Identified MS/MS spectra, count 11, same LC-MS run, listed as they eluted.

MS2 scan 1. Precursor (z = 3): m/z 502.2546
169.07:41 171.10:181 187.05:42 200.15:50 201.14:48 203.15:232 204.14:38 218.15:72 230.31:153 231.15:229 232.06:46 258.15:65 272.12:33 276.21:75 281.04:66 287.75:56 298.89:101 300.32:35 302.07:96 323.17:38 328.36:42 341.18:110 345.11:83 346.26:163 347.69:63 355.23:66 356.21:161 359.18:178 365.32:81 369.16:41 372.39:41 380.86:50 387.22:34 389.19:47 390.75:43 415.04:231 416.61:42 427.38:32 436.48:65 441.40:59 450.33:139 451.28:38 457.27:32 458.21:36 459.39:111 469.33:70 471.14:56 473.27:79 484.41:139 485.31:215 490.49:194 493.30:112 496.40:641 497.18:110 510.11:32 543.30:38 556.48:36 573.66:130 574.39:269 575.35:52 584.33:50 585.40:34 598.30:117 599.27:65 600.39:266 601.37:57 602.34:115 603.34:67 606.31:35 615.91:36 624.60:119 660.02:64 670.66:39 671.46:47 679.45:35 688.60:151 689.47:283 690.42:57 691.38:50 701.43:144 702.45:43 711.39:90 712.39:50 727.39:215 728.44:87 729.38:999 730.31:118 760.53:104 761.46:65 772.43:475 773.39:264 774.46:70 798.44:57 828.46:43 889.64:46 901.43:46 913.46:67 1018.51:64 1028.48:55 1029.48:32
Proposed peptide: EGATKEEADDIKAK
Estimated confidence: 99%
Chemical formula: C62H105N17O26 | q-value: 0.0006 | Measured neutral mass: 1503.742 Da | Residues whose order the peaks leave open: A13-K14
Marked peaks: b2 at 187.05; y2 at 218.15; y4(2+) or a3 at 230.31; b3 at 258.15; b4-H2O at 341.18; y3 at 346.26; b4 at 359.18; y7(2+) at 380.86; y4 at 459.39; prec-H2O(3+) at 496.40; y5 at 574.39; y5 13C at 575.35; b6-H2O at 598.30; y11(2+) at 624.60; y13(2+) at 688.60; y6 at 689.47; y6 13C at 690.42; b7-H2O at 727.39; b7-H2O 13C at 728.44; y7 at 760.53; y7 13C at 761.46; y9 at 1018.51

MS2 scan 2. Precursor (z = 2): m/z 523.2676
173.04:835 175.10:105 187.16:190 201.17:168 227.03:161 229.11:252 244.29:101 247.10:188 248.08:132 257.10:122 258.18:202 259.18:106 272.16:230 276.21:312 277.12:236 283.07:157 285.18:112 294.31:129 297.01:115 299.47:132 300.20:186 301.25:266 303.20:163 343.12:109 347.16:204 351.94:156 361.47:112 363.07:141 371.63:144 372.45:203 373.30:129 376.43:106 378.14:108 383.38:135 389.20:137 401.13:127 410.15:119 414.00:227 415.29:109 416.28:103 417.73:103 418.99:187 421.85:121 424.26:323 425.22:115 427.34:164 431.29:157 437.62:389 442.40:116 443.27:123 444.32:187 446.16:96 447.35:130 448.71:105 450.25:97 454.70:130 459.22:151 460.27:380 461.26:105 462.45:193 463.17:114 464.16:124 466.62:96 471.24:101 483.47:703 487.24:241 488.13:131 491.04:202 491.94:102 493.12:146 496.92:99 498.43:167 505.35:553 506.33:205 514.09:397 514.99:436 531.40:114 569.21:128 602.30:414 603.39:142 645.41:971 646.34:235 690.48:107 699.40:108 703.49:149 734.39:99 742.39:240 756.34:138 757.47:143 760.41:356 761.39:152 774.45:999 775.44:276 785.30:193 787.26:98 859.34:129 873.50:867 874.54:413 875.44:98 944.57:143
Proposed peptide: TAVENAANAGK
Estimated confidence: 99%
Chemical formula: C42H72N14O17 | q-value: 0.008 | Measured neutral mass: 1044.521 Da | Residues whose order the peaks leave open: N8-K11
Marked peaks: b2 at 173.04; a3 at 244.29; b3 at 272.16; y4 at 389.20; b4 at 401.13; y9(2+) at 437.62; y5 at 460.27; y5 13C at 461.26; prec-H2O(2+) at 514.09; y6 at 531.40; y7 at 645.41; y7 13C at 646.34; y8 at 774.45; y8 13C at 775.44; y9 at 873.50; y9 13C at 874.54; y10 at 944.57

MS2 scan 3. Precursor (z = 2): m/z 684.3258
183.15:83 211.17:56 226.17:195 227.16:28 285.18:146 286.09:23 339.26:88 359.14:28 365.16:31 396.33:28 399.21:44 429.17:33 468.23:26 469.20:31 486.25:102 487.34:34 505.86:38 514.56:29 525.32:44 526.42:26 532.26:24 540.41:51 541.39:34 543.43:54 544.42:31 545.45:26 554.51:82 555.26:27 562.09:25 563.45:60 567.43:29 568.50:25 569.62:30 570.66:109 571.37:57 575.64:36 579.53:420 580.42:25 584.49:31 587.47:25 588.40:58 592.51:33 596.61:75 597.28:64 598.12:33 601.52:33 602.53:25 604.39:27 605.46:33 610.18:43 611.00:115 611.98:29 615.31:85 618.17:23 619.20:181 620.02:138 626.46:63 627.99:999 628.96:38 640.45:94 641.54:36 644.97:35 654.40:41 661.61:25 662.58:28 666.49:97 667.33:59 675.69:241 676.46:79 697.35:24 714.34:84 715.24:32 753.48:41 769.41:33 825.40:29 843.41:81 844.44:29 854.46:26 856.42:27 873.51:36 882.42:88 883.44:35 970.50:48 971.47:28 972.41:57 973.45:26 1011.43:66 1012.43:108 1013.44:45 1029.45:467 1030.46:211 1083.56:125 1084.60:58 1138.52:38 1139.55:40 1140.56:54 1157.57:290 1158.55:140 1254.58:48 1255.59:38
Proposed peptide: LPKGEEVESNHE
Estimated confidence: 99%
Chemical formula: C57H90N16O23 | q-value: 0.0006 | Measured neutral mass: 1366.637 Da | Residues whose order the peaks leave open: none
Marked peaks: a2 at 183.15; b2 at 211.17; y2 at 285.18; b3 at 339.26; b4 at 396.33; y3 at 399.21; y4-H2O at 468.23; y4-NH3 at 469.20; y4 at 486.25; y4 13C at 487.34; b5 at 525.32; y10(2+) at 579.53; y5-H2O at 597.28; y5-H2O 13C at 598.12; b11(2+) at 611.00; y5 at 615.31; y11(2+) at 627.99; b6 at 654.40; prec-H2O(2+) at 675.69; y6-NH3 at 697.35; y6 at 714.34; y6 13C at 715.24; b7 at 753.48; y7-H2O at 825.40; y7 at 843.41; y7 13C at 844.44; a8 at 854.46; b8 at 882.42; b8 13C at 883.44; y8 at 972.41; y8 13C at 973.45; y9-H2O at 1011.43; y9-NH3 at 1012.43; y9-NH3 13C at 1013.44; y9 at 1029.45; y9 13C at 1030.46; b10 at 1083.56; b10 13C at 1084.60; y10-H2O at 1139.55; y10-NH3 at 1140.56; y10 at 1157.57; y10 13C at 1158.55; y11 at 1254.58; y11 13C at 1255.59

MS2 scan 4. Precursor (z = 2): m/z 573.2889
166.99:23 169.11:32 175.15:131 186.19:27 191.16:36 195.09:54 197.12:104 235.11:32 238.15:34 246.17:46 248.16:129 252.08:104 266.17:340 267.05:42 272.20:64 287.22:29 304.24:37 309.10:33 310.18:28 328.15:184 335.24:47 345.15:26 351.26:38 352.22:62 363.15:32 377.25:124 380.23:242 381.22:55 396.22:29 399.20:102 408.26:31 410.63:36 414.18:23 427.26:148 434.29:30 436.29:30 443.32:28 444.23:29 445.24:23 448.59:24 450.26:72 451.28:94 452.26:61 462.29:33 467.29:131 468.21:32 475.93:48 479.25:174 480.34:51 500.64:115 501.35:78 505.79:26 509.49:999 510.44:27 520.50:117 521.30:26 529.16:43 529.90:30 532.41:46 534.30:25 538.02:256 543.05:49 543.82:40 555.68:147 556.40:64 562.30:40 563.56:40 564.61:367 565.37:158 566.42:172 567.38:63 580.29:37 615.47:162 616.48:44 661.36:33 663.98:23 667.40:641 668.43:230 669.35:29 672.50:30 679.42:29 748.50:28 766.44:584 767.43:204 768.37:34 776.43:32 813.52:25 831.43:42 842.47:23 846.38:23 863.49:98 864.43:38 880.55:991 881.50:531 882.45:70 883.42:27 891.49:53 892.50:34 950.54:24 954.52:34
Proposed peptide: AGHNVTVYER
Estimated confidence: 99%
Chemical formula: C49H76N16O16 | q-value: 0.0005 | Measured neutral mass: 1144.563 Da | Residues whose order the peaks leave open: none
Marked peaks: y1 at 175.15; a3 at 238.15; b3-H2O at 248.16; b3 at 266.17; y2-NH3 at 287.22; y2 at 304.24; a4 at 352.22; b4-NH3 at 363.15; b4 at 380.23; b4 13C at 381.22; y3-NH3 at 450.26; a5 at 451.28; b5-NH3 at 462.29; y3 at 467.29; y3 13C at 468.21; b5 at 479.25; b5 13C at 480.34; y8(2+) at 509.49; y9(2+) at 538.02; b6-H2O at 562.30; prec-H2O(2+) at 564.61; y4 at 566.42; y4 13C at 567.38; b6 at 580.29; b7-H2O at 661.36; y5 at 667.40; y5 13C at 668.43; b7 at 679.42; y6-H2O at 748.50; y6 at 766.44; y6 13C at 767.43; b8 at 842.47; y7-NH3 at 863.49; y7-NH3 13C at 864.43; y7 at 880.55; y7 13C at 881.50; b9-NH3 at 954.52

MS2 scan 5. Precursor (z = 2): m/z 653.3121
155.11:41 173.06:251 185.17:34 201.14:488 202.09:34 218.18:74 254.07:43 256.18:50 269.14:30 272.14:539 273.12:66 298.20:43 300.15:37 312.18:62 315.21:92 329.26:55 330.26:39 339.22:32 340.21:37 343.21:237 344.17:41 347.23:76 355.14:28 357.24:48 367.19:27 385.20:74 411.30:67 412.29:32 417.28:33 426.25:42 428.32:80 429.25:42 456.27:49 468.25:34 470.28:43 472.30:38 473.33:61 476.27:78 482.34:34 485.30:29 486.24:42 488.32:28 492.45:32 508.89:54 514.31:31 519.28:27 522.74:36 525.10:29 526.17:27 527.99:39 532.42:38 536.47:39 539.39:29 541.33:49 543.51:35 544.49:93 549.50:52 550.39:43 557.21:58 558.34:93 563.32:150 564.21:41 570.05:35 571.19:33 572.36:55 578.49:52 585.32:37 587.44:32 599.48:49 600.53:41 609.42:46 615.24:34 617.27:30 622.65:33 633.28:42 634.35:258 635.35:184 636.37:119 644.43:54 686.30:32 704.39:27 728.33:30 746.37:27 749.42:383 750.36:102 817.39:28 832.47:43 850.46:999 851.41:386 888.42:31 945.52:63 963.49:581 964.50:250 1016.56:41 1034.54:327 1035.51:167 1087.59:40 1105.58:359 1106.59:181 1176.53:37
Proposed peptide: AEAALTDASEEAK
Estimated confidence: 99%
Chemical formula: C53H88N14O24 | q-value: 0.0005 | Measured neutral mass: 1304.610 Da | Residues whose order the peaks leave open: A1-E2, A12-K13
Marked peaks: a2 at 173.06; b2 at 201.14; y2 at 218.18; b3-H2O at 254.07; b3 at 272.14; a4 at 315.21; y3-H2O at 329.26; b4 at 343.21; y3 at 347.23; a5 at 428.32; b5 at 456.27; y4 at 476.27; b6-H2O at 539.39; y11-H2O(2+) at 544.49; y5 at 563.32; y5 13C at 564.21; y6-NH3 at 617.27; y6 at 634.35; y7 at 749.42; y7 13C at 750.36; y8-H2O at 832.47; y8 at 850.46; y8 13C at 851.41; y9-H2O at 945.52; y9 at 963.49; y9 13C at 964.50; y10-H2O at 1016.56; y10 at 1034.54; y10 13C at 1035.51; y11-H2O at 1087.59; y11 at 1105.58; y11 13C at 1106.59

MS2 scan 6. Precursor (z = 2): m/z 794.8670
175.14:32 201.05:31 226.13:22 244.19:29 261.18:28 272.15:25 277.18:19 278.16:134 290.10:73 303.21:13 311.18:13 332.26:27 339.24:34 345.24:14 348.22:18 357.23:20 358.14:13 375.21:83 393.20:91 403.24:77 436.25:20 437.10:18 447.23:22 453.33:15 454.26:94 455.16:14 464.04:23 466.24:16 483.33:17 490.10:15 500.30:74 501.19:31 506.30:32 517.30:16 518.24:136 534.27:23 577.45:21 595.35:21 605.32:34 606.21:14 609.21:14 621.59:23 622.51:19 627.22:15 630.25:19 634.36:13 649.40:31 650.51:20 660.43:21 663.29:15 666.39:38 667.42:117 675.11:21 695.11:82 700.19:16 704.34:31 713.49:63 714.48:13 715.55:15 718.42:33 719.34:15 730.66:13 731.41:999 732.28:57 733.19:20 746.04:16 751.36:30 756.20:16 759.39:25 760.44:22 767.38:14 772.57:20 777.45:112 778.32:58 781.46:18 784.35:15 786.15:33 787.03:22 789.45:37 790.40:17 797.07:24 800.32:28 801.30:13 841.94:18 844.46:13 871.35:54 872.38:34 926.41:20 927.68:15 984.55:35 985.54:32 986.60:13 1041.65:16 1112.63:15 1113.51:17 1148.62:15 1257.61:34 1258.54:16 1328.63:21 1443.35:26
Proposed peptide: AEFEADHAIASDANK
Estimated confidence: 99%
Chemical formula: C67H101N19O26 | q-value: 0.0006 | Measured neutral mass: 1587.719 Da | Residues whose order the peaks leave open: F3-H7, N14-K15
Marked peaks: b2 at 201.05; y2-NH3 at 244.19; y2 at 261.18; y3 at 332.26; y4 at 447.23; y5 at 534.27; y6 at 605.32; y6 13C at 606.21; y13(2+) at 695.11; y7 at 718.42; y7 13C at 719.34; y14(2+) at 759.39; y8 at 789.45; y8 13C at 790.40; b7 at 800.32; b7 13C at 801.30; b8 at 871.35; b8 13C at 872.38; b9 at 984.55; b12 at 1257.61; b12 13C at 1258.54; b13 at 1328.63

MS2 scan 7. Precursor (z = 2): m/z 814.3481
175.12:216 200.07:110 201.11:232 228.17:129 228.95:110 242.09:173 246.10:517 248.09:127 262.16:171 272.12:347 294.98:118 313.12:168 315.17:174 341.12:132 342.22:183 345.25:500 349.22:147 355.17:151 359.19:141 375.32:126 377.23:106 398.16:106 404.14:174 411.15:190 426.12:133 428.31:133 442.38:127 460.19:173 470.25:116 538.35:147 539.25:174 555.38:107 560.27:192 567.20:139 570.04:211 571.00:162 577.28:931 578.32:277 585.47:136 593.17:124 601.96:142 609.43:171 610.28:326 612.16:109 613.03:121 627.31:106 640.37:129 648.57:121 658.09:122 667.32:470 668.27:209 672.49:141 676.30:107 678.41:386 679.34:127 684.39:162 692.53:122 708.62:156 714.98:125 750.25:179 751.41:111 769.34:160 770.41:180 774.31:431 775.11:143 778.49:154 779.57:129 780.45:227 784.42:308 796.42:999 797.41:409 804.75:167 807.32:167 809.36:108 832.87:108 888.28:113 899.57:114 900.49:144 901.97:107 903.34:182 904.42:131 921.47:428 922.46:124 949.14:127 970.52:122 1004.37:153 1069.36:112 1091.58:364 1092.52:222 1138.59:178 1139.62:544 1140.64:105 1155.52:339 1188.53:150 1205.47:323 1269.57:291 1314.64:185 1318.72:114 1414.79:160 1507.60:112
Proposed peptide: MNLNSM[+15.9949]NETPMSSR
Estimated confidence: 99%
Chemical formula: C62H106N20O25S3 | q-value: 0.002 | Measured neutral mass: 1626.682 Da | Residues whose order the peaks leave open: M1-N2, P10-M11
Marked peaks: y1 at 175.12; b2-H2O at 228.17; b2 at 246.10; y2 at 262.16; b3-H2O at 341.12; b3-NH3 at 342.22; y3 at 349.22; b3 at 359.19; b5 at 560.27; y5 at 577.28; y6 at 678.41; y7 at 807.32; y8 at 921.47; y8 13C at 922.46; y10 at 1155.52; y11 at 1269.57

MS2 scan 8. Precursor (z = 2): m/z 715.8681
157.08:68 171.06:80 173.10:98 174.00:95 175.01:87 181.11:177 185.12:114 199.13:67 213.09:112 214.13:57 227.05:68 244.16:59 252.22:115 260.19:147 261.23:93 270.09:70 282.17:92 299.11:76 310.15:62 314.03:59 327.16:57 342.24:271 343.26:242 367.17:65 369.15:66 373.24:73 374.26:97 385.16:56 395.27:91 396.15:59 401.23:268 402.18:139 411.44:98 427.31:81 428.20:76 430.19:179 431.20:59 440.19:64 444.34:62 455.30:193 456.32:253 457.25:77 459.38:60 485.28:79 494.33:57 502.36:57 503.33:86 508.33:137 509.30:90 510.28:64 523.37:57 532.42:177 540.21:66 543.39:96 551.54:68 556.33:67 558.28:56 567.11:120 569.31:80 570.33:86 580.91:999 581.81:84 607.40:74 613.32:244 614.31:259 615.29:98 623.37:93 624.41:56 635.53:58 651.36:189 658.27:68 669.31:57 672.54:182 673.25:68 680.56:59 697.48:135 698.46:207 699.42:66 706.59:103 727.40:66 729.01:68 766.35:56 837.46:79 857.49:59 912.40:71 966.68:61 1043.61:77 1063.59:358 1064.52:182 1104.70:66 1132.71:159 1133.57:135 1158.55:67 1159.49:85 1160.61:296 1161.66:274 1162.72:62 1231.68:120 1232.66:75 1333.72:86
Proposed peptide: SPNPNEANYAILK
Estimated confidence: 90%
Chemical formula: C63H99N17O21 | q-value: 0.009 | Measured neutral mass: 1429.722 Da | Residues whose order the peaks leave open: P4-N8, L12-K13
Marked peaks: a2 at 157.08; b2 at 185.12; y2 at 260.19; b3-NH3 at 282.17; b3 at 299.11; y3 at 373.24; y4-NH3 at 427.31; y4 at 444.34; y10(2+) at 567.11; y5 at 607.40; y12(2+) at 672.54; y10 at 1132.71; y10 13C at 1133.57

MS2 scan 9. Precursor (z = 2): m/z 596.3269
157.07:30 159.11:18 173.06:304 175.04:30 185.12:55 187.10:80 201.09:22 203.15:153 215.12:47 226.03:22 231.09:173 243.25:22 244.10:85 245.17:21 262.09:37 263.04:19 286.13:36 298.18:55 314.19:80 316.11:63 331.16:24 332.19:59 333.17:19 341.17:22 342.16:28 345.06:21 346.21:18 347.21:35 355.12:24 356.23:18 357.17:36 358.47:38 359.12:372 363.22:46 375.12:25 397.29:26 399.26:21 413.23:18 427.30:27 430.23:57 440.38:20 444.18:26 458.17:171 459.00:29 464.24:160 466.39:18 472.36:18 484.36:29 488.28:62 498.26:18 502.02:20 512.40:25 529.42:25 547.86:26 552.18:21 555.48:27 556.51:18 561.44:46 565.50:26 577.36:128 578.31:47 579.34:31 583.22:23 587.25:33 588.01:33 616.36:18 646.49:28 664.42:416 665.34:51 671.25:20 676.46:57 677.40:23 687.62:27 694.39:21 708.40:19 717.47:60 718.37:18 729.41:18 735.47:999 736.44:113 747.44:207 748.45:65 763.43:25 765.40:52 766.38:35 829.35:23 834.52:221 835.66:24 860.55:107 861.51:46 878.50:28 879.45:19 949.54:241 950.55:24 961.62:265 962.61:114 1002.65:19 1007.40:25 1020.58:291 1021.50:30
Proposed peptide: TETLADTITVK
Estimated confidence: 90%
Chemical formula: C51H90N12O20 | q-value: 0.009 | Measured neutral mass: 1190.639 Da | Residues whose order the peaks leave open: T1-E2, T7-I8, T9-K11
Marked peaks: a2 at 203.15; b2 at 231.09; b3-H2O at 314.19; b3 at 332.19; y3 at 347.21; b4-H2O at 427.30; a5 at 488.28; b5-H2O at 498.26; y5 at 561.44; y6 at 676.46; y6 13C at 677.40; y7 at 747.44; y7 13C at 748.45; y8 at 860.55; y8 13C at 861.51; y9 at 961.62; y9 13C at 962.61

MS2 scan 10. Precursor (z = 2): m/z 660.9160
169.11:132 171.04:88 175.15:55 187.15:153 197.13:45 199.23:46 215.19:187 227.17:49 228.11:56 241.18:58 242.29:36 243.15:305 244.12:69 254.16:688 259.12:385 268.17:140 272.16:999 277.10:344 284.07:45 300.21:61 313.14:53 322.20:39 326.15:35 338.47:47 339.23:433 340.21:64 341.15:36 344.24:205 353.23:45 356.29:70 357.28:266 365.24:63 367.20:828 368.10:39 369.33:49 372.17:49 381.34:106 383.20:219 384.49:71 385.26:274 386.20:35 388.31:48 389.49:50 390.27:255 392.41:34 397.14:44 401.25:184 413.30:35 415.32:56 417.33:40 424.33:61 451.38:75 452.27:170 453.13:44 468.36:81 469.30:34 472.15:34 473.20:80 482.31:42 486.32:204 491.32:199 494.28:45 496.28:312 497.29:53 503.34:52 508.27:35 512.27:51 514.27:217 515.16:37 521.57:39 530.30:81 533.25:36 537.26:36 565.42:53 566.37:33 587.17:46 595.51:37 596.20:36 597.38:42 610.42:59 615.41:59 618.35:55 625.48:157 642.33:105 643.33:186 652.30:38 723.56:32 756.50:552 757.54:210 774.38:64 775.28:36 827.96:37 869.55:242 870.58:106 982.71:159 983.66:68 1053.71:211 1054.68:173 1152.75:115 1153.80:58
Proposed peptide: APVAILPGVDIKK
Estimated confidence: 99%
Chemical formula: C62H109N15O16 | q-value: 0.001 | Measured neutral mass: 1319.817 Da | Residues whose order the peaks leave open: P7-V9, I11-K13
Marked peaks: b2 at 169.11; b3 at 268.17; b4 at 339.23; y3 at 388.31; a5 at 424.33; b5 at 452.27; b5 13C at 453.13; y4-NH3 at 486.32; y4 at 503.34; b6 at 565.42; y12(2+) at 625.48; y6-NH3 at 642.33; y7 at 756.50; y7 13C at 757.54; y8 at 869.55; y8 13C at 870.58; y9 at 982.71; y9 13C at 983.66; y10 at 1053.71; y10 13C at 1054.68; y11 at 1152.75; y11 13C at 1153.80

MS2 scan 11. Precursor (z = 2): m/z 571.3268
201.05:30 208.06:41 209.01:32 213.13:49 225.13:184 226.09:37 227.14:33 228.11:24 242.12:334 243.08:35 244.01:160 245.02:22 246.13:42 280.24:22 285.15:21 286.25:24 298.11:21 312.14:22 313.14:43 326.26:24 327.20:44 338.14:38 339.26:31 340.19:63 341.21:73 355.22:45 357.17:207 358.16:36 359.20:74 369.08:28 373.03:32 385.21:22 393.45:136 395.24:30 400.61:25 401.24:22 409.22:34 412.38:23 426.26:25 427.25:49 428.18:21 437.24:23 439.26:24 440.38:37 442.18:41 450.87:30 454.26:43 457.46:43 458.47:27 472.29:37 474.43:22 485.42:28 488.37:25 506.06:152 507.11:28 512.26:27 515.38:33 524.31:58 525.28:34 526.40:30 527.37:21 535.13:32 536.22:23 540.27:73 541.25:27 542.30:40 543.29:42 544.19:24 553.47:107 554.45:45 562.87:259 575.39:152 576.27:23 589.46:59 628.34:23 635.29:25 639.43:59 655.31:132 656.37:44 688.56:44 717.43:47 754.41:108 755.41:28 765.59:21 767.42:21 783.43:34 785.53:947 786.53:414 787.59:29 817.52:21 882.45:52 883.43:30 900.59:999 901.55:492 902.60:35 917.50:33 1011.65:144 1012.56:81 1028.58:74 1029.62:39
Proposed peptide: LQDPLSELVK
Estimated confidence: 99%
Chemical formula: C51H88N12O17 | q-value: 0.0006 | Measured neutral mass: 1140.639 Da | Residues whose order the peaks leave open: V9-K10
Marked peaks: b2-NH3 at 225.13; b2 at 242.12; y2 at 246.13; b3-NH3 at 340.19; b3 at 357.17; b3 13C at 358.16; y3 at 359.20; y7(2+) at 393.45; a4 at 426.26; b4-NH3 at 437.24; b4 at 454.26; y4 at 488.37; y9-H2O(2+) at 506.06; y5 at 575.39; y5 13C at 576.27; b7 at 783.43; y7 at 785.53; y7 13C at 786.53; y8 at 900.59; y8 13C at 901.55; y9-NH3 at 1011.65; y9-NH3 13C at 1012.56; y9 at 1028.58; y9 13C at 1029.62

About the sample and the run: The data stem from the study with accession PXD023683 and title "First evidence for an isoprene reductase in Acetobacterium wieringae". The sample: organism: enrichment culture (Acetobacterium wieringae and Comamonas sp.); material: cells; medium: H2/bicarbonate minimal medium; treatment: isoprene; time: 10 days. For digestion, trypsin was used. The fragmentation method was HCD, and the measurements were made on Orbitrap Fusion Lumos. Expect fragment mass errors of up to 0.5 m/z.